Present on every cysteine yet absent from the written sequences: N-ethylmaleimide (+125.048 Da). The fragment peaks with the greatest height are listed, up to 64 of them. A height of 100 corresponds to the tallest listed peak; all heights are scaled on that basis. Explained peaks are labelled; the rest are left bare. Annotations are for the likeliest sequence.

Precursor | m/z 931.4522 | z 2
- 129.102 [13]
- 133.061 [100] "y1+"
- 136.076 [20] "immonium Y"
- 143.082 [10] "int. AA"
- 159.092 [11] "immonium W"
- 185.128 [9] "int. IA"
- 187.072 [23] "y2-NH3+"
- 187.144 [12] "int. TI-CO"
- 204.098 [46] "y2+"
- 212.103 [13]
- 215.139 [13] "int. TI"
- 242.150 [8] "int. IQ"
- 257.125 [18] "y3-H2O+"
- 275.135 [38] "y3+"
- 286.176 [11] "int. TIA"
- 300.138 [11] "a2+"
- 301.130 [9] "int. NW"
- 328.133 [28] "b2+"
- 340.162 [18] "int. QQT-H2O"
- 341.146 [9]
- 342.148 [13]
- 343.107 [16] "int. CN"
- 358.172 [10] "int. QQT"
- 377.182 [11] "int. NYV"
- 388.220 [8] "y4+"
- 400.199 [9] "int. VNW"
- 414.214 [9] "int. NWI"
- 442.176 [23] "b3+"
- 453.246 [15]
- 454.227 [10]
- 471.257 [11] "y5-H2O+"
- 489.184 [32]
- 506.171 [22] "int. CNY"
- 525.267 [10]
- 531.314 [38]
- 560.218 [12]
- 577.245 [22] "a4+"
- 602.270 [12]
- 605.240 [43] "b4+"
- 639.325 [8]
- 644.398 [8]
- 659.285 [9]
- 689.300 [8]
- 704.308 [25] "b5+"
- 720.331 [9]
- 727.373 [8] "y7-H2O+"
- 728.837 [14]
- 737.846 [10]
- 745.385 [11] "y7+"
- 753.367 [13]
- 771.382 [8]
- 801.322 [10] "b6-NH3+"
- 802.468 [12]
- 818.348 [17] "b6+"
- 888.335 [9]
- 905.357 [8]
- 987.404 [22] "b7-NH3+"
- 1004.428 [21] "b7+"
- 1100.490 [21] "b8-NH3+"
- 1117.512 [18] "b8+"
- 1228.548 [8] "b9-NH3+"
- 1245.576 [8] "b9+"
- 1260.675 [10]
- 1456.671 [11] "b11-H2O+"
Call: VCNYVNWIQQTIAAN
ID confidence: high, 99%
Modified residues: only the fixed ones
Monoisotopic mass: 1860.8829 Da
Error: +3.7 ppm
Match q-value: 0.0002
Source protein: Trypsin (P00761)
Residues: 217-231
Order taken from the database: V1-C2, Q10-T11

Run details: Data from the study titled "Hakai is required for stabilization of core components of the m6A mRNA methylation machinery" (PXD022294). Sample from Drosophila melanogaster. Experimental condition: strain: S2R+; material: cells; genotype: control knockdown (lacZ dsRNA). Digestion enzyme: trypsin. Instrument = Q Exactive Plus; fragmentation = HCD.